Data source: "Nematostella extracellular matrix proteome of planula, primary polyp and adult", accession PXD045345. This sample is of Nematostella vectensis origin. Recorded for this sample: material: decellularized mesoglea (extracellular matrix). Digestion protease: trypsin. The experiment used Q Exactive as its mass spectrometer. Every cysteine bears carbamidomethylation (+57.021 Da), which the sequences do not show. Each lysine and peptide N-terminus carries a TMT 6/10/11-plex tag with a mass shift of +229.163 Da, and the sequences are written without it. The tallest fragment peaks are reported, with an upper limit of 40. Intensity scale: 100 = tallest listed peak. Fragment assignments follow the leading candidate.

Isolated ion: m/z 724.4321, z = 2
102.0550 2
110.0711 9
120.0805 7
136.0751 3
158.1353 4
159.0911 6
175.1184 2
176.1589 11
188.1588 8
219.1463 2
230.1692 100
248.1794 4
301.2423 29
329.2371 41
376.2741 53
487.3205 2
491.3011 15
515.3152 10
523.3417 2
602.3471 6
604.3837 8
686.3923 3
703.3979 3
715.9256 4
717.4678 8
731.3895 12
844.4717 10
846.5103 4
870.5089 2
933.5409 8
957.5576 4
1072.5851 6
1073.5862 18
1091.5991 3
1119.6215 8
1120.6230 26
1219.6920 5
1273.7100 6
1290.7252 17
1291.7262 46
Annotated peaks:
* 376.2741 = y1
* 491.3011 = y2
* 604.3837 = y3
* 717.4678 = y4
* 846.5103 = y5
* 933.5409 = y6
* 1119.6215 = y7
* 329.2371 = b1
* 515.3152 = b2
* 602.3471 = b3
* 731.3895 = b4
* 844.4717 = b5
* 957.5576 = b6
* 1072.5851 = b7
* 301.2423 = a1
* 487.3205 = a2
* 703.3979 = a4
* 102.0550 = immonium E
* 159.0911 = immonium W
* 230.1692 = whole tag
Candidate: VWSELIDK
Estimated confidence: very strong, 99%
Elemental formula: C62[13C]8H112N12[15N]2O18
Error: +0.6 ppm
Bond coverage: 7 of 7
Protein match: Aldehyde oxidase/xanthine dehydrogenase a/b hammerhead domain-containing protein (NEMVEDRAFT_v1g246845, A7SQY6)
Position in protein: 362-369
Protein's organism: Nematostella vectensis
Observed mass: 1446.850 Da